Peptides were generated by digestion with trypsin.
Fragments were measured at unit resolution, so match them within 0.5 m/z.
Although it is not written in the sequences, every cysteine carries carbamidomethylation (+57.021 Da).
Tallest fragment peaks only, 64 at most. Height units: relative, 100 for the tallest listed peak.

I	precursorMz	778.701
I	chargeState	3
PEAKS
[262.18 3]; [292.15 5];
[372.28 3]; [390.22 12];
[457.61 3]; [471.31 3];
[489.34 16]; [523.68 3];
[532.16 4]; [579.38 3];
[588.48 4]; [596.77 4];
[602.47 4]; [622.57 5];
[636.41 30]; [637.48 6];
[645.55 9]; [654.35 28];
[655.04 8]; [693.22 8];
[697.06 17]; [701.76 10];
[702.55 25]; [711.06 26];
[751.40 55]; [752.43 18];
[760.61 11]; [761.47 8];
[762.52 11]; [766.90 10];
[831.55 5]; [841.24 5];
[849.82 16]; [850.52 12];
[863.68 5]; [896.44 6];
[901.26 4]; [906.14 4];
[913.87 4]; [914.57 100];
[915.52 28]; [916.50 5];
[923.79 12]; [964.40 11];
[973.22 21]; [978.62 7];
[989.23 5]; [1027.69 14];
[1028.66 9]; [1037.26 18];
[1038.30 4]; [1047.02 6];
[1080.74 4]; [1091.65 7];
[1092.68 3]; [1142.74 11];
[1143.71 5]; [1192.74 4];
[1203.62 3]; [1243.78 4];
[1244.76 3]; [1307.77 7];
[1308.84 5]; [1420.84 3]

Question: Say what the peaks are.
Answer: 262.18 -> y2 +SR, 390.22 -> y3 +Q, 489.34 -> y4 +V, 636.41 -> y5 +F, 751.40 -> y6 +D, 914.57 -> y7 +Y, 1027.69 -> y8 +I, 1142.74 -> y9 +D, 1243.78 -> y10 +T, 622.57 -> y10 2+, 292.15 -> b2 +YK, 978.62 -> b8, 1091.65 -> b9 +L, 1192.74 -> b10 +T, 596.77 -> b10 2+, 1307.77 -> b11 +D, 654.35 -> b11 2+, 1420.84 -> b12 +I, 711.06 -> b12 2+, 849.82 -> b14 2+ +YD, 923.79 -> b15 2+ +F, 973.22 -> b16 2+ +V, 1037.26 -> b17 2+ +Q, 1080.74 -> b18 2+ +S, 372.28 -> y3-H2O, 471.31 -> y4-H2O, 896.44 -> y7-H2O, 831.55 -> b7-H2O, 645.55 -> b11-H2O 2+, 637.48 -> y5 isotope, 752.43 -> y6 isotope, 915.52 -> y7 isotope, 1028.66 -> y8 isotope, 1092.68 -> b9 isotope, 1143.71 -> y9 isotope, 1244.76 -> y10 isotope, 1308.84 -> b11 isotope

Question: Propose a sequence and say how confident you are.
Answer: YKNANEEELTDIYDFVQSR (very strong, 99%)

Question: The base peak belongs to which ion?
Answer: The identity of the m/z 914.57 peak is y7: the last 7 residues (YDFVQSR), charge 1+.